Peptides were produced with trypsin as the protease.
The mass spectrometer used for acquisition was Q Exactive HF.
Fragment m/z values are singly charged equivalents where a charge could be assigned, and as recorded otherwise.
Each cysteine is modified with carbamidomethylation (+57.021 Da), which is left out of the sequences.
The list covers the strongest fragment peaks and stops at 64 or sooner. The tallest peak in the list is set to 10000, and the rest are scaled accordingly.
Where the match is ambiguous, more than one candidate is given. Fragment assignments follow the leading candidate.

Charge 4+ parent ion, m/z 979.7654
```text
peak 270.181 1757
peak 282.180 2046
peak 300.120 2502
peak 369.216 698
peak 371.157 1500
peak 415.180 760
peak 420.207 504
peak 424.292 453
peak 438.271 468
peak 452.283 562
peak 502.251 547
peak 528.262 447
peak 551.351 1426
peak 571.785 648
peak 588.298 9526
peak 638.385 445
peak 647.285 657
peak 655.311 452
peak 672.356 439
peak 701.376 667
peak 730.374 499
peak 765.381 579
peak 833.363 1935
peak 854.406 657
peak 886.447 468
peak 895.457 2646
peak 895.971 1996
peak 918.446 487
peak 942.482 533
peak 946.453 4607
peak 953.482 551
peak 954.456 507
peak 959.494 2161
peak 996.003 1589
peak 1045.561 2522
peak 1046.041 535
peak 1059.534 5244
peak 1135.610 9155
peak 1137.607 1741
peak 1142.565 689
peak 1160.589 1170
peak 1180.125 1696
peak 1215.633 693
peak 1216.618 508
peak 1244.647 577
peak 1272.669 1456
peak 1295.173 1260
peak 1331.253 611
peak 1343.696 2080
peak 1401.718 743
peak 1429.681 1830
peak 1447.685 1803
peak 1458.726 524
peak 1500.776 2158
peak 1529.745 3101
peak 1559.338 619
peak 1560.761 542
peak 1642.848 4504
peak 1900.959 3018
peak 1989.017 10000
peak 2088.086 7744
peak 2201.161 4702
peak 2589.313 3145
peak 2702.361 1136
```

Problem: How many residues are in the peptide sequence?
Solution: 38 amino acid residues.

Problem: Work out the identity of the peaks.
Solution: y4 at 420.207; y6 at 588.298; y7 at 701.376; y11 at 1135.610; y12 at 1272.669; y13 at 1343.696; y13++ at 672.356; y14 at 1458.726; y15 at 1529.745; y15++ at 765.381; y16 at 1642.848; y17++ at 895.457; y18++ at 959.494; y19 at 1989.017; y20 at 2088.086; y21 at 2201.161; y23++ at 1180.125; y24++ at 1244.647; y25 at 2589.313; y25++ at 1295.173; y26 at 2702.361; b3 at 270.181; b5 at 438.271; b6 at 551.351; b7 at 638.385; y17-H2O++ at 886.447; y18-NH3 at 1900.959; internal-PAL at 282.180; internal-PASD at 371.157

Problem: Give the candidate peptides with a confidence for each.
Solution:
  GLVPALSYNGEIITESAIVAQFLADAHPSHLLPASDAK (0.99)

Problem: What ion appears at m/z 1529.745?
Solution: The peak at m/z 1529.745 comes from y15, that is, the last 15 residues (ADAHPSHLLPASDAK), charge 1+.

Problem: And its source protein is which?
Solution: Uncharacterized protein (VDGE_09387, A0A366NU05), residues 54 to 91; the same sequence is also encoded elsewhere (other genes: 1).

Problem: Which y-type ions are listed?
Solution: y4, y6, y7, y11, y12, y13, y14, y15, y16, y17, y18, y19, y20, y21, y23, y24, y25 and y26.

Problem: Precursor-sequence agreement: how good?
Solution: Error -2.4 ppm vs. calculated m/z 979.7677.